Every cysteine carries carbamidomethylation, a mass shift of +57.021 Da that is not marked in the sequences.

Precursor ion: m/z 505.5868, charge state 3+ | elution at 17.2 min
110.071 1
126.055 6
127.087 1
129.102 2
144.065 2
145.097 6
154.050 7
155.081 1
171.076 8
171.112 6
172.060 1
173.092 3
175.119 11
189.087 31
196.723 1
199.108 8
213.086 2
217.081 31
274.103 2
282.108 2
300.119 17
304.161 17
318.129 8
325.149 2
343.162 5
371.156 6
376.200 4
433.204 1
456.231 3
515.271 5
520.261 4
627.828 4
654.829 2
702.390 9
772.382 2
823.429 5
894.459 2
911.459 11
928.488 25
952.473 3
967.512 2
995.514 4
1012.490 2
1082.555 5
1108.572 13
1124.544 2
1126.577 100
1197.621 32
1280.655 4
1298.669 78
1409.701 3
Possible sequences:
* SETAPTPELREER (prob. 99%)
Precursor mass error: +0.9 ppm | Backbone bonds with an ion: 9 of 12 | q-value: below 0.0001 | Protein match: Uncharacterized protein (SMACR_01089, A0A8S8ZFK4) | Protein's organism: Sordaria macrospora | Order not shown by the fragments: S1-E2, P7-E8, L9-R10
Peak identities: 175.12 = y1, 304.16 = y2, 433.20 = y3, 702.39 = y5, 928.49 = y7, 515.27 = y8++, 1126.58 = y9, 1197.62 = y10, 1298.67 = y11, 217.08 = b2, 318.13 = b3, 1082.56 = b10, 911.46 = y7-NH3, 456.23 = y7-NH3++, 1108.57 = y9-H2O, 1280.66 = y11-H2O, 1409.70 = y12-H2O, 300.12 = b3-H2O, 371.16 = b4-H2O, 189.09 = a2, 145.10 = internal TA-CO, 155.08 = internal TA-H2O, 171.11 = internal PT-CO, 173.09 = internal TA, 199.11 = internal PT

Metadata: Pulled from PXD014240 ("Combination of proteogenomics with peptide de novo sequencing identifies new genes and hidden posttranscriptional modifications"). Sample: Sordaria macrospora. Experimental condition: strain: R19027 (wild type); genotype: wild type; genome: PRJNA391581; material: mycelium; time: 7 days; medium: BMM liquid medium; method: trypsin digestion, pH 8. The proteins were cleaved with trypsin.